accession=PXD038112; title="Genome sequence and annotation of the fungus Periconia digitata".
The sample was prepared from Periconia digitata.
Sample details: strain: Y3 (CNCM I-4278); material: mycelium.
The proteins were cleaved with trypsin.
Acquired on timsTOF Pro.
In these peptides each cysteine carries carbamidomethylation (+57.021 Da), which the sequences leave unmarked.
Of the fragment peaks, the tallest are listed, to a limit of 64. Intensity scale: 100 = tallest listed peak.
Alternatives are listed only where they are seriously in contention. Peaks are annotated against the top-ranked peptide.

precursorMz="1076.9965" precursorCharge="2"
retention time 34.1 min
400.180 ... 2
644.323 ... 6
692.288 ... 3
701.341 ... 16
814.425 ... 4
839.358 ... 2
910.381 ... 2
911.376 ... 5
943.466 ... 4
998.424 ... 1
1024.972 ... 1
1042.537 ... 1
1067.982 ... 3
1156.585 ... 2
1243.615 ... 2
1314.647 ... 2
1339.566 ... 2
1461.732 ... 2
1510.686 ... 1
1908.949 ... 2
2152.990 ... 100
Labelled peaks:
644.323  y6
701.341  y7 +G
814.425  y8 +L
943.466  y9 +E
1042.537  y10 +V
1156.585  y11 +N
1243.615  y12 +S
1314.647  y13 +A
1461.732  y14 +F
400.180  b4
692.288  b6 +EY
839.358  b7 +F
910.381  b8 +A
1339.566  b12
1067.982  p-H2O(2+)
2152.990  p
Leading candidate: DQGVEYFASNVELGPN(deam)GVEK, strong, 90%
Mods: deamidation on N16
Calculated mass: 2151.9960 Da
Error: -8.2 ppm
Intensity explained: 94%
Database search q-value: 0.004
From protein: Malate dehydrogenase (PDIGIT_LOCUS4248, A0A9W4UA77)
Protein positions: 283-302
Organism: Periconia digitata
Precursor neutral mass: 2151.978 Da